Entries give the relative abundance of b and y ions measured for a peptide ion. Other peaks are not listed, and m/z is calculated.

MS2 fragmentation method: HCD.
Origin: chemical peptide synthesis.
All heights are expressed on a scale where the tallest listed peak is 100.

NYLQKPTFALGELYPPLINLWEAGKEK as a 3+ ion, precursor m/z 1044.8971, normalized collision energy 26
147.113 2 y1
276.155 1 y2
278.114 11 b2
391.198 11 b3
461.272 2 y4
519.256 5 b4
532.282 2 b9^2+
532.309 2 y5
588.824 3 b10^2+
617.335 3 b11^2+
647.351 3 b5
661.352 2 y6
681.856 29 b12^2+
699.393 2 y12^2+
738.398 8 b13^2+
747.919 100 y13^2+
819.930 2 b14^2+
829.451 11 y14^2+
845.452 2 b7
847.431 3 y7
960.515 3 y8
973.525 2 b17^2+
992.520 5 b8
1063.557 7 b9
1074.558 4 y9
1176.641 5 b10
1187.642 3 y10
1300.726 1 y11
1362.705 9 b12
1397.779 9 y12
1475.789 8 b13
1494.832 51 y13
1638.853 12 b14
1657.895 4 y14

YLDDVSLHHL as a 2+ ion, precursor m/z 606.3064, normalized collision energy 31
269.161 27 y2
277.155 26 b2
392.182 14 b3
406.220 29 y3
468.233 8 y8^2+
507.209 11 b4
519.304 7 y4
524.775 6 y9^2+
606.336 50 y5
705.404 22 y6
820.431 20 y7
935.458 100 y8
1048.542 16 y9

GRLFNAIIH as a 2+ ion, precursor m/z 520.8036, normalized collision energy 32
156.077 100 y1
214.130 1 b2
269.161 22 y2
330.185 4 b6^2+
588.325 5 b5
659.362 35 b6
772.446 52 b7
885.531 43 b8

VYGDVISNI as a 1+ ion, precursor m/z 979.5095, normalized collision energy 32
246.145 9 y2
263.139 21 b2
320.160 6 b3
333.177 8 y3
435.187 100 b4
446.261 4 y4
534.256 35 b5
647.340 10 b6
734.372 2 b7
848.415 2 b8

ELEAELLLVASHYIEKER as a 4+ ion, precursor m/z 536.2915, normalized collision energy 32
175.119 12 y1
243.134 13 b2
304.162 3 y2
372.177 3 b3
378.196 2 y9^3+
411.219 3 y10^3+
419.227 2 y6^2+
432.257 10 y3
443.214 7 b4
448.914 2 y11^3+
487.756 29 y7^2+
524.303 1 y13^3+
531.272 33 y8^2+
561.299 12 y4
566.791 71 y9^2+
572.256 11 b5
616.325 100 y10^2+
672.867 80 y11^2+
674.383 23 y5
685.340 11 b6
729.409 35 y12^2+
785.951 13 y13^2+
798.424 4 b7
837.446 34 y6
850.473 3 y14^2+
885.991 2 y15^2+
974.505 9 y7
1061.537 10 y8